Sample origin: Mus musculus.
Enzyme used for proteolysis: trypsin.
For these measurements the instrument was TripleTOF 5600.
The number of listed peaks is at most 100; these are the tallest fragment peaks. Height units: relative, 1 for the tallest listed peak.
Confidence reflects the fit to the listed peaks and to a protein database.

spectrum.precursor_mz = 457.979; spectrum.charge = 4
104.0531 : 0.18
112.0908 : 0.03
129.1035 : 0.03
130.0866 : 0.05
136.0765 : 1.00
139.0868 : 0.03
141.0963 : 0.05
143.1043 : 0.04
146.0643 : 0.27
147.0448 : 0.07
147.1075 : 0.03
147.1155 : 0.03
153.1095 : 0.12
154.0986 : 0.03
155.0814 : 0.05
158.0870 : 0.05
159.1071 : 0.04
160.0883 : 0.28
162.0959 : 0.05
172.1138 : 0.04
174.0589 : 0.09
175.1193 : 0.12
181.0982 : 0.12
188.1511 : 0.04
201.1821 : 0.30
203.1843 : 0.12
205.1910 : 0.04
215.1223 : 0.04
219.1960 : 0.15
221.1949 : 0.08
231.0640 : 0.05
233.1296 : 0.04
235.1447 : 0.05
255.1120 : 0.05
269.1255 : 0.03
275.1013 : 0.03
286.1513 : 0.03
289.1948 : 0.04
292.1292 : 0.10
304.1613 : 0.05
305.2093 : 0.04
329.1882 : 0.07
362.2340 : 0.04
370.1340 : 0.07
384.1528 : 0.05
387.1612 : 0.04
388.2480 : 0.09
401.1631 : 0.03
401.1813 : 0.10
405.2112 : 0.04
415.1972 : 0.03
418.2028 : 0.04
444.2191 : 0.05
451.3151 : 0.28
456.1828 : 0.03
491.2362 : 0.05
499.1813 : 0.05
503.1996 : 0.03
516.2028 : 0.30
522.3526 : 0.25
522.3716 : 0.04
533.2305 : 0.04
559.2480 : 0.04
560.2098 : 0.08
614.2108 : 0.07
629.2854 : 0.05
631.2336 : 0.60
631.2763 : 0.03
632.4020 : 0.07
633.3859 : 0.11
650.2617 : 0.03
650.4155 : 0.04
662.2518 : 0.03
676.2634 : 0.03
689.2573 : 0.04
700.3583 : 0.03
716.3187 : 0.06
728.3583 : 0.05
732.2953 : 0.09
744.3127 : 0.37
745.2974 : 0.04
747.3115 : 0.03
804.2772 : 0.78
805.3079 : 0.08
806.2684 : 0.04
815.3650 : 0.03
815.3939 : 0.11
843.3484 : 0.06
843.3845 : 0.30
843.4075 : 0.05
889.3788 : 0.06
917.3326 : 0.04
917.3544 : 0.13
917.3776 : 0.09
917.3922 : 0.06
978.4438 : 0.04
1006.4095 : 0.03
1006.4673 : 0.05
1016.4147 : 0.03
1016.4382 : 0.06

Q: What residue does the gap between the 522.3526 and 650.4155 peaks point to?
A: The residue matching the gap of 128.0629 is glutamine (Q), residue mass 128.0586.

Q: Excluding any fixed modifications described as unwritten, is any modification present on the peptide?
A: Yes. Modification(s): acetylation on the N-terminus and an iTRAQ 8-plex tag on K12.

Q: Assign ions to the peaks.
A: 451.3151 is y1; 522.3526 is y2; 650.4155 is y3; 174.0589 is b1; 560.2098 is b4; 689.2573 is b5; 804.2772 is b6; 917.3776 is b7; 1016.4382 is b8; 632.4020 is y3-18; 633.3859 is y3-17; 146.0643 is a1; 889.3788 is a7; 387.1612 is int DDR; 401.1813 is int DRE; 516.2028 is int DDRE; 104.0531 is Imm-M; 136.0765 is Imm-Y

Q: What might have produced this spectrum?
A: (+42.01)-MDDREDLVYQAK(+304.21) (confidence 99%)